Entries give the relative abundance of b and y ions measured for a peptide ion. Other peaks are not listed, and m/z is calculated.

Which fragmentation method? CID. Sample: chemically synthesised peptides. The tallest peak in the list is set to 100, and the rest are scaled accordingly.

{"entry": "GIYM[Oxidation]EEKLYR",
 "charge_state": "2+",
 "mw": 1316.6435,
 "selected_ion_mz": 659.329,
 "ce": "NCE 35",
 "MZ": [334.176, 338.182, 419.227, 434.199, 451.266, 481.212, 490.742, 492.745, 572.273, 574.276, 579.361, 610.254, 630.818, 708.404, 739.297, 837.446, 867.392, 980.476, 984.482, 1143.539, 1147.545],
 "I": [6, 15, 1, 1, 19, 3, 1, 14, 1, 100, 30, 9, 5, 19, 6, 27, 3, 9, 11, 8, 11],
 "ann": ["b3", "y2", "y6 2+", "b7 2+", "y3", "b4", "b8 2+", "y7 2+", "b9 2+", "y8 2+", "y4", "b5", "y9 2+", "y5", "b6", "y6", "b7", "b8", "y7", "b9", "y8"]}

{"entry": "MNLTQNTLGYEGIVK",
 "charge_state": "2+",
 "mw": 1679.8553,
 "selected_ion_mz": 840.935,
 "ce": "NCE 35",
 "MZ": [246.091, 246.181, 359.175, 359.265, 416.287, 460.222, 490.277, 545.329, 547.298, 588.281, 611.327, 661.851, 702.324, 708.393, 718.393, 765.414, 775.415, 803.372, 878.498, 916.456, 973.477, 979.546, 1093.589, 1136.541, 1221.647, 1265.583, 1322.604, 1322.695, 1435.689, 1435.779, 1534.757, 1549.822],
 "I": [13, 13, 18, 18, 16, 12, 2, 30, 2, 15, 7, 21, 15, 17, 30, 100, 7, 15, 36, 16, 6, 38, 59, 11, 41, 10, 65, 65, 20, 20, 17, 1],
 "ann": ["b2", "y2", "b3", "y3", "y4", "b4", "y9 2+", "y5", "y10 2+", "b5", "y11 2+", "y12 2+", "b6", "y6", "y13 2+", "y7", "y14 2+", "b7", "y8", "b8", "b9", "y9", "y10", "b10", "y11", "b11", "b12", "y12", "b13", "y13", "b14", "y14"]}

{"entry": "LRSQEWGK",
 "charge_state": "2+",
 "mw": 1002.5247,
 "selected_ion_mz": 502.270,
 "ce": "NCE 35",
 "MZ": [147.113, 204.134, 243.145, 260.132, 270.192, 307.666, 324.161, 357.224, 390.214, 429.217, 445.728, 485.283, 519.256, 614.326, 647.315, 734.347, 800.405, 857.426, 890.448],
 "I": [3, 17, 3, 3, 5, 2, 1, 3, 67, 8, 7, 26, 5, 100, 2, 17, 46, 40, 1],
 "ann": ["y1", "y2", "b4 2+", "y4 2+", "b2", "b5 2+", "y5 2+", "b3", "y3", "b7 2+", "y7 2+", "b4", "y4", "b5", "y5", "y6", "b6", "b7", "y7"]}

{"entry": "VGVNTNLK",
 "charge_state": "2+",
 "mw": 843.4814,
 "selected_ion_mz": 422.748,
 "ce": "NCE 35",
 "MZ": [147.113, 157.097, 256.166, 260.197, 295.169, 344.703, 370.208, 373.214, 374.240, 471.256, 475.287, 585.299, 589.330, 688.399, 698.383, 745.420],
 "I": [4, 16, 15, 3, 1, 29, 7, 3, 8, 1, 23, 1, 100, 56, 4, 83],
 "ann": ["y1", "b2", "b3", "y2", "y5 2+", "y6 2+", "b4", "y7 2+", "y3", "b5", "y4", "b6", "y5", "y6", "b7", "y7"]}

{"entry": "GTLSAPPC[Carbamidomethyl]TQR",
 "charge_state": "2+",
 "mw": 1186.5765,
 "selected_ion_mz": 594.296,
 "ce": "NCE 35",
 "MZ": [175.119, 272.160, 303.178, 331.158, 359.193, 379.684, 404.225, 415.203, 430.230, 458.719, 515.261, 527.282, 564.256, 565.785, 624.335, 661.309, 758.361, 784.366, 829.398, 885.413, 916.431, 1013.472, 1029.515],
 "I": [1, 1, 1, 1, 2, 13, 1, 1, 24, 1, 5, 1, 1, 1, 1, 2, 100, 1, 7, 1, 6, 1, 1],
 "ann": ["y1", "b3", "y2", "y5 2+", "b4", "y6 2+", "y3", "y7 2+", "b5", "y8 2+", "y9 2+", "b6", "y4", "y10 2+", "b7", "y5", "y6", "b8", "y7", "b9", "y8", "b10", "y9"]}

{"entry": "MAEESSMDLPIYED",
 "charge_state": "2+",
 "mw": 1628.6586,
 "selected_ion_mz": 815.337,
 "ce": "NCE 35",
 "MZ": [263.087, 332.127, 426.151, 461.170, 539.235, 548.202, 635.234, 636.288, 749.372, 766.275, 864.399, 881.302, 994.386, 995.439, 1082.471, 1091.438, 1169.503, 1204.522, 1367.586, 1427.588],
 "I": [1, 1, 9, 1, 1, 3, 4, 100, 32, 6, 9, 10, 87, 38, 2, 2, 4, 19, 7, 1],
 "ann": ["y2", "b3", "y3", "b4", "y4", "b5", "b6", "y5", "y6", "b7", "y7", "b8", "b9", "y8", "y9", "b10", "y10", "b11", "b12", "y12"]}

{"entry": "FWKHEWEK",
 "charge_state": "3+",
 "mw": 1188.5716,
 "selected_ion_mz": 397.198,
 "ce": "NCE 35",
 "MZ": [147.113, 276.155, 296.142, 300.158, 334.155, 364.672, 364.679, 428.719, 457.719, 462.235, 462.250, 521.759, 522.240, 591.277, 599.309, 728.336, 728.352, 856.431, 914.431, 1043.473],
 "I": [13, 3, 2, 11, 25, 36, 36, 69, 12, 17, 17, 68, 100, 21, 2, 34, 34, 1, 2, 1],
 "ann": ["y1", "y2", "y4 2+", "b4 2+", "b2", "y5 2+", "b5 2+", "y6 2+", "b6 2+", "y3", "b3", "y7 2+", "b7 2+", "y4", "b4", "y5", "b5", "y6", "b6", "b7"]}

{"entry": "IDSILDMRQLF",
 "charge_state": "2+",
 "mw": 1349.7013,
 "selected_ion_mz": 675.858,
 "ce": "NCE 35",
 "MZ": [229.118, 279.170, 316.150, 347.689, 405.202, 407.229, 429.234, 518.286, 536.776, 542.318, 561.802, 563.330, 593.318, 619.316, 657.345, 694.370, 788.386, 809.397, 922.482, 944.487, 1035.566, 1072.546, 1122.598, 1185.630, 1237.625],
 "I": [2, 4, 5, 1, 2, 3, 6, 2, 30, 12, 10, 17, 100, 6, 58, 11, 6, 23, 27, 10, 1, 24, 4, 9, 1],
 "ann": ["b2", "y2", "b3", "y5 2+", "y6 2+", "y3", "b4", "y8 2+", "b9 2+", "b5", "y9 2+", "y4", "b10 2+", "y10 2+", "b6", "y5", "b7", "y6", "y7", "b8", "y8", "b9", "y9", "b10", "y10"]}